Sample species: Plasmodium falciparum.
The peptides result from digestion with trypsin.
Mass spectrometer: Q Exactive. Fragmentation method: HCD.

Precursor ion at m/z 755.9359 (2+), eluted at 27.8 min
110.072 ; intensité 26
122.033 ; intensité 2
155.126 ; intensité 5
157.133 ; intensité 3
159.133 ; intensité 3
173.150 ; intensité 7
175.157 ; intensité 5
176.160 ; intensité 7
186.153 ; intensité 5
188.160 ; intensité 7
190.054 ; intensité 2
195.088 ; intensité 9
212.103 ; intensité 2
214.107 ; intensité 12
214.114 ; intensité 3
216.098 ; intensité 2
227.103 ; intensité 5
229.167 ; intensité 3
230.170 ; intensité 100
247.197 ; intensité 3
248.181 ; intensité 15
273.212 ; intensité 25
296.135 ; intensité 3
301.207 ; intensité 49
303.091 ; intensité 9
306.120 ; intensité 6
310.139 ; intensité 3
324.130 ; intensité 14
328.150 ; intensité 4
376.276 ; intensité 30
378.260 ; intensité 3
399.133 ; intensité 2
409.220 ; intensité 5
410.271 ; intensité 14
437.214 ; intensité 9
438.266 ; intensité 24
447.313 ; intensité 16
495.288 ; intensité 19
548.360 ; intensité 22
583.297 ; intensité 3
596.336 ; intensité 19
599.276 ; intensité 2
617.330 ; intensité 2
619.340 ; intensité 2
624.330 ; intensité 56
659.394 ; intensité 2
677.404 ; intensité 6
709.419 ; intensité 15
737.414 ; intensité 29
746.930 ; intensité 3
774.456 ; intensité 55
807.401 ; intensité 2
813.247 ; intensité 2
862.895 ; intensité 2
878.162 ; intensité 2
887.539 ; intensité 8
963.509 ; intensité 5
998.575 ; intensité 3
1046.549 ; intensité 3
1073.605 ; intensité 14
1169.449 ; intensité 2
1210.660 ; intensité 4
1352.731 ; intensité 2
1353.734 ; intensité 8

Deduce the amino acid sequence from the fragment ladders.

At charge 2+, a precursor m/z of 755.9359 gives a neutral mass of 1509.857 Da.

The y series goes from the C-terminus, and its starting value is water plus a proton (19.018):
y1 376.276: +357.258 = K(+229.16)
y2 447.313: +71.037 = A
y3 548.360: +101.047 = T
y4 677.404: +129.044 = E
y5 774.456: +97.052 = P
y6 887.539: +113.083 = L/I
y? 1073.605: +186.066 = a gap consistent with W, or A + D, or E + G
y? 1210.660: +137.055 = H
End of the y ladder to MH+: 300.20 = A with the terminal +229.16

Reading the b ions from the N-terminus, with a proton (1.007) as the start:
b1 301.207: +300.200 = A with the terminal +229.16
b2 438.266: +137.059 = H
b3 495.288: +57.022 = G
b4 624.330: +129.042 = E
b5 737.414: +113.084 = L/I
b7 963.509: +226.095 = a gap consistent with E + P
Delta (MH+ - H2O - last b): 529.34 = an unresolved gap

It matches (tmt)-AHGELPETAK(tmt), which is 1509.856 Da by calculation. Telling L from I takes more than these masses.

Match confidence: 0.99
Fragment ions:
230.170: cleaved tag
624.330: b4
774.456: y5
301.207: b1
376.276: y1
737.414: b5
110.072: imm. H
273.212: a1
438.266: b2
548.360: y3
495.288: b3
596.336: a4
447.313: y2
709.419: a5
410.271: a2
324.130: int. HGE
1073.605: y8
437.214: int. HGEL
195.088: int. HG
887.539: y6
677.404: y4
306.120: int. HGE-H2O
227.103: int. PE
963.509: b7
1210.660: y9
328.150: int. PET
746.930: parent-H2O(2+)
998.575: y7-H2O
1046.549: b8-H2O
310.139: int. PET-H2O
659.394: y4-H2O